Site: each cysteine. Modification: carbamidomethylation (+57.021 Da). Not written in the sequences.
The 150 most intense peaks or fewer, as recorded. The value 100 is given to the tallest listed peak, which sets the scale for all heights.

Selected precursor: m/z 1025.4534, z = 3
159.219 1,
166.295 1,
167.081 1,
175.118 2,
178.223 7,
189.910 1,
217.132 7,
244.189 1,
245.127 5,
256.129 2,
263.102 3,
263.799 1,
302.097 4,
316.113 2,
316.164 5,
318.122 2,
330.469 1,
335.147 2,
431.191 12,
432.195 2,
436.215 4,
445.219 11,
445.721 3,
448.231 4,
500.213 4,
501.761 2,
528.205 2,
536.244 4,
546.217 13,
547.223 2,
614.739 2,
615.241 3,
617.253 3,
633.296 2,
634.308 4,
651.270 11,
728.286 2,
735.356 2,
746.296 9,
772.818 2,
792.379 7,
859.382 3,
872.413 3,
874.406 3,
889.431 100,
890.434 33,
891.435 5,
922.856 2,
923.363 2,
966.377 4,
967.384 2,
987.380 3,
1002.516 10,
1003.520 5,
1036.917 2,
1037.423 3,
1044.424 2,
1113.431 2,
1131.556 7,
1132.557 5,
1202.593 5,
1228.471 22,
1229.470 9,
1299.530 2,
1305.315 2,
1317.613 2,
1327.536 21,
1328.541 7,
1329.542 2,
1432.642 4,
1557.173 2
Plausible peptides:
#1 YRTDN[Deamidated]GEEFDVPFADDAEIPGTWLCR 98%
Chemical formula: C135H192N34O47S
Monoisotopic mass: 3073.3400 Da
Intensity explained: 86%
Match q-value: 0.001
Protein: RNA polymerase-binding protein RbpA (rbpA, A0QZ11)
Measured neutral mass: 3073.338 Da
Residues the ladder does not order: Y1-D4, G6-E8, F9-D10, P12-A14
Peak annotations:
175.118	y1
335.147	y2
448.231	y3
634.308	y4
735.356	y5
792.379	y6
889.431	y7
445.219	y7(2+)
1002.516	y8
501.761	y8(2+)
1131.556	y9
1202.593	y10
1317.613	y11
1432.642	y12
874.406	y15(2+)
536.244	b4
651.270	b5
966.377	b8
1228.471	b10
614.739	b10(2+)
1327.536	b11
1036.917	b18(2+)
318.122	y2-NH3
436.215	y7-H2O(2+)
217.132	internal PF-CO
245.127	internal PF
256.129	internal PGT
263.102	internal FD
302.097	internal N[Deamidated]GE
316.113	internal GEE
316.164	internal PFA
431.191	internal PFAD
546.217	internal PFADD
617.253	internal PFADDA
432.195	internal PFAD iso1
445.721	y7(2+) iso1
547.223	internal PFADD iso1
615.241	b10(2+) iso1
890.434	y7 iso1
891.435	y7 iso2
967.384	b8 iso1
1003.520	y8 iso1
1037.423	b18(2+) iso1
1132.557	y9 iso1
1229.470	b10 iso1
1328.541	b11 iso1
1329.542	b11 iso2

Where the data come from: This one is from Mycolicibacterium smegmatis. Sample details: material: cells; genotype: CarD-FLAG; treatment: anhydrotetracycline induction; dose: 1 ng/mL anhydrotetracycline; time: exponential phase (6 h); medium: Middlebrook 7H9 with 0.2% glycerol and 0.05% Tween 80; extract: anti-FLAG immunoprecipitation eluate. The proteins had been digested by trypsin. The peptide ions were fragmented by HCD; the mass spectrometer was Orbitrap Fusion Lumos.